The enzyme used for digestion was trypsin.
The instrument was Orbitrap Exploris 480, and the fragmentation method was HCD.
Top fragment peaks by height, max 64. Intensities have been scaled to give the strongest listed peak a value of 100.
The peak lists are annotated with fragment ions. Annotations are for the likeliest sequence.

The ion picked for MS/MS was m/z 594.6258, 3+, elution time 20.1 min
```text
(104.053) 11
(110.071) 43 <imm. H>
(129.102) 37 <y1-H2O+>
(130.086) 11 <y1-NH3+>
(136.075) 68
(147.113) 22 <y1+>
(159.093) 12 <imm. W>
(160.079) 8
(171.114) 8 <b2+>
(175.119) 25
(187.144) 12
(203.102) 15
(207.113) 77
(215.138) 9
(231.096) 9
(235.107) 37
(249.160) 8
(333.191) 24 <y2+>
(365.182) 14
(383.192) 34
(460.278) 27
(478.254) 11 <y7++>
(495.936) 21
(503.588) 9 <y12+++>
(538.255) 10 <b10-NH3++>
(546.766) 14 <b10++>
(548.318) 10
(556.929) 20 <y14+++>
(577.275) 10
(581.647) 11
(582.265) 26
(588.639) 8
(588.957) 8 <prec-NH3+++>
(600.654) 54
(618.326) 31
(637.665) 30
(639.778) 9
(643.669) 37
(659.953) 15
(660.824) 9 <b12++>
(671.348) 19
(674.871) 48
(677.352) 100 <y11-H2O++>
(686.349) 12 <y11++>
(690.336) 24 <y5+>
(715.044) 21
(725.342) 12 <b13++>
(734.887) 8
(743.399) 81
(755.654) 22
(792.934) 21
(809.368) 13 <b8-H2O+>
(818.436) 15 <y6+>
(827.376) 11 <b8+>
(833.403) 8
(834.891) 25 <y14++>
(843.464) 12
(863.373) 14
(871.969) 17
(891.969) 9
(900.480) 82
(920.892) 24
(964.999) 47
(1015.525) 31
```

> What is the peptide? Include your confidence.
- IGCHTDSLHKLDEWK: firm